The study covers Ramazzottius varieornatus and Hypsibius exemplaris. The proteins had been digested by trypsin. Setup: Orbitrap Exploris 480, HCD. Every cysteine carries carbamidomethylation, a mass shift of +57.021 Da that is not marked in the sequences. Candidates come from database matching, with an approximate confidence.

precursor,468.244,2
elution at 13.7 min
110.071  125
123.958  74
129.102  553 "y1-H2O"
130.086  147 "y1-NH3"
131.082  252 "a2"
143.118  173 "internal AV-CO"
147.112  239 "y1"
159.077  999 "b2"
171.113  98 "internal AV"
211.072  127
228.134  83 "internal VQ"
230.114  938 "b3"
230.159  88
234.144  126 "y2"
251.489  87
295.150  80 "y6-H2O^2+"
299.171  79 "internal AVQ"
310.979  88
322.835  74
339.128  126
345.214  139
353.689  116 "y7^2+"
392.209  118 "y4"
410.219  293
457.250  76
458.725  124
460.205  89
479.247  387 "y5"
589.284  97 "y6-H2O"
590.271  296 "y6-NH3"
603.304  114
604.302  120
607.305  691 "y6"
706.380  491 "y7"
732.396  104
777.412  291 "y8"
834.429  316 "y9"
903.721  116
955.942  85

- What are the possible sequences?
  1. TGAVQSSASK (99%)

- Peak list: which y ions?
  y1, y2, y4, y5, y6, y7, y8 and y9.

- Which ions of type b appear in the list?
  b2 and b3.